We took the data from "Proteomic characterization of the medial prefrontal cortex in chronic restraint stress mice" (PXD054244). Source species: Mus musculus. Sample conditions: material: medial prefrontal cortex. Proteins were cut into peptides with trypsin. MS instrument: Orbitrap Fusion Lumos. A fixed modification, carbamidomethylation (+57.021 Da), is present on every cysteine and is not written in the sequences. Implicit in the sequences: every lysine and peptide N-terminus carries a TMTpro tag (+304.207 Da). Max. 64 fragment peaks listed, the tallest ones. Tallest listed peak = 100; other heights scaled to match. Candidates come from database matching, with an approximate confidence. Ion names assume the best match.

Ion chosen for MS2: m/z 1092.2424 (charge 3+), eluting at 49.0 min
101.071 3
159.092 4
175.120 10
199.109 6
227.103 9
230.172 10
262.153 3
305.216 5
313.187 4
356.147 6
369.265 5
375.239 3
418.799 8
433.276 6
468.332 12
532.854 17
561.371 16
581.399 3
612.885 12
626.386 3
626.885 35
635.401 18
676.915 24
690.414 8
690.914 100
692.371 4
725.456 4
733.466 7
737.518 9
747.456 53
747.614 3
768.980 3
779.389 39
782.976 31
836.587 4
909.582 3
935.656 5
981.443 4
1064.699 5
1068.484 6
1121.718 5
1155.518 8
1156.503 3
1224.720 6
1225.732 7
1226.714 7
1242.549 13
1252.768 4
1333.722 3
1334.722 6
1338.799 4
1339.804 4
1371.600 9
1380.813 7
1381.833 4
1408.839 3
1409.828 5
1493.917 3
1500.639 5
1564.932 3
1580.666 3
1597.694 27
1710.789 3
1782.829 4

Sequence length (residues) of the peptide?
Length: 24 residues.

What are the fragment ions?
[(175.120, "y1"), (262.153, "y2"), (375.239, "y3"), (779.389, "y6"), (981.443, "y8"), (1068.484, "y9"), (1155.518, "y10"), (1242.549, "y11"), (1371.600, "y12"), (1500.639, "y13"), (1597.694, "y14"), (1710.789, "y15"), (737.518, "b1"), (369.265, "b1(2+)"), (836.587, "b2"), (418.799, "b2(2+)"), (935.656, "b3"), (468.332, "b3(2+)"), (1064.699, "b4"), (532.854, "b4(2+)"), (1121.718, "b5"), (561.371, "b5(2+)"), (1252.768, "b6"), (626.885, "b6(2+)"), (1380.813, "b7"), (690.914, "b7(2+)"), (1493.917, "b8"), (747.456, "b8(2+)"), (1564.932, "b9"), (782.976, "b9(2+)"), (1580.666, "y14-17"), (199.109, "internal-PE-28"), (227.103, "internal-PE"), (313.187, "internal-QLA"), (356.147, "internal-PEE"), (101.071, "Q immonium"), (159.092, "W immonium"), (305.216, "cleaved tag")]

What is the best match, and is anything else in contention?
KVVEGMQLALPEESSSSDSMWLSR
Certainty: 99%
Lower-ranked matches: none close

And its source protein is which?
Cohesin subunit SA-2 (Stag2, O35638), residues 1083 to 1106.

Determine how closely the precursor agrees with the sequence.
The expected m/z is 1092.2363, making the error +5.6 ppm.